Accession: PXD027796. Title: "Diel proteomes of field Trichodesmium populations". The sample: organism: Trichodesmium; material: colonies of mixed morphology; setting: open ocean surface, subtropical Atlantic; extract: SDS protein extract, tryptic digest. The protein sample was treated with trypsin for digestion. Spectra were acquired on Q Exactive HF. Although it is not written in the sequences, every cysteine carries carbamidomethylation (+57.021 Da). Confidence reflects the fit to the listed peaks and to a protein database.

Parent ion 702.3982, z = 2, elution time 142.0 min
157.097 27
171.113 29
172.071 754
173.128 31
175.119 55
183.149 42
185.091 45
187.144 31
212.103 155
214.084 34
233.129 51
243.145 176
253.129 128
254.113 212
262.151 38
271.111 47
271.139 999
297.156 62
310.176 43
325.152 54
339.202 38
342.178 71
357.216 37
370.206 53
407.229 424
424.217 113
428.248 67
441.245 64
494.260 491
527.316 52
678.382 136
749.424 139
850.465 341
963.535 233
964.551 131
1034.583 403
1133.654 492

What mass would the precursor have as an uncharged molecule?
In daltons, 1402.782, from (m/z − 1.00728) × 2.

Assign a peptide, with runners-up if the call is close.
NGVVAITAAISPYK, probability 0.99

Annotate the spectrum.
ion	m/z
int. GV	157.10
int. VA	171.11
b2	172.07
int. SP	185.09
a3	243.15
b3-H2O	253.13
b3-NH3	254.11
b3	271.14
y2	310.18
b4	370.21
y3	407.23
b5-NH3	424.22
b5	441.25
y4	494.26
y6	678.38
y7	749.42
y8	850.47
y10	1034.58
y11	1133.65